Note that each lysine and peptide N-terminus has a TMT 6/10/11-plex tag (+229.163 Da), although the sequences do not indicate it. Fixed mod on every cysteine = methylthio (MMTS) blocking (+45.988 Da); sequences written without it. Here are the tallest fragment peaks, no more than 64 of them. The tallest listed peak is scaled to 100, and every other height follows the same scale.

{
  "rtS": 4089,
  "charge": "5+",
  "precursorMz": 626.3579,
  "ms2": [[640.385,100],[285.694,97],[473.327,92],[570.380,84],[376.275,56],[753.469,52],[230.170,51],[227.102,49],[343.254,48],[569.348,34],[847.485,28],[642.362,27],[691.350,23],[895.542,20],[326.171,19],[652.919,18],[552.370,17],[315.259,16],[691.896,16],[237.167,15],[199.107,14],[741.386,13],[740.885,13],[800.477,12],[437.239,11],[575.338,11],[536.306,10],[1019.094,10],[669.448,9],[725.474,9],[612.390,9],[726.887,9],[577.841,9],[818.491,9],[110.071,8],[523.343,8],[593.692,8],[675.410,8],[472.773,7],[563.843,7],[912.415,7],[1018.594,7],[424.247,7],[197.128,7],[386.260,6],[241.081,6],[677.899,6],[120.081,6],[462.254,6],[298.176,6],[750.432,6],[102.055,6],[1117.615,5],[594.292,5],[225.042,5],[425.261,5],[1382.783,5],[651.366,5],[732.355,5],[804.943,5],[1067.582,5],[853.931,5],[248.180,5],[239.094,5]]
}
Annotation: 376.275 = y1 +K, 473.327 = y2 +P, 237.167 = y2^2+, 570.380 = y3 +P, 285.694 = y3^2+, 669.448 = y4 +V, 895.542 = y6 +PE, 343.254 = b1 +I, 569.348 = b3 +PE, 640.385 = b4 +A, 753.469 = b5 +I, 652.919 = b8^2+ +PPK, 1067.582 = b15^2+, 552.370 = y3-H2O, 750.432 = y12-H3PO4^2+, 800.477 = b11-H3PO4^2+, 1018.594 = b15-H3PO4^2+, 315.259 = a1, 612.390 = a4, 725.474 = a5, 197.128 = int. VP, 199.107 = int. PE-CO, 227.102 = int. PE, 326.171 = int. EVP, 437.239 = int. PPLE, 536.306 = int. PPLEV, 102.055 = imm. E, 230.170 = whole tag, 1019.094 = b15-H3PO4^2+ isotope
First choice: IPEAIPPKPES[Phospho]PPLEVPEVPPK - 99%
PTMs: phosphorylation on S11; Elemental formula: C135[13C]12H239N27[15N]3O41P; Matched intensity: 74%; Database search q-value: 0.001; Protein match: Titin (Ttn, A2ASS6); Organism: Mus musculus; Residues whose order the peaks leave open: P2-E3, P6-K8, P9-E15, P17-E18

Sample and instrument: organism=Mus musculus. The sample: strain: C57BL/6J; material: quadriceps muscle; extract: TiO2 phosphopeptide enrichment (acetyl-lysine flow-through); sex: female; mixed groups: young, aged, aged + Corylin, pooled reference. Peptides were produced with trypsin as the protease. The instrument was Orbitrap Fusion Lumos.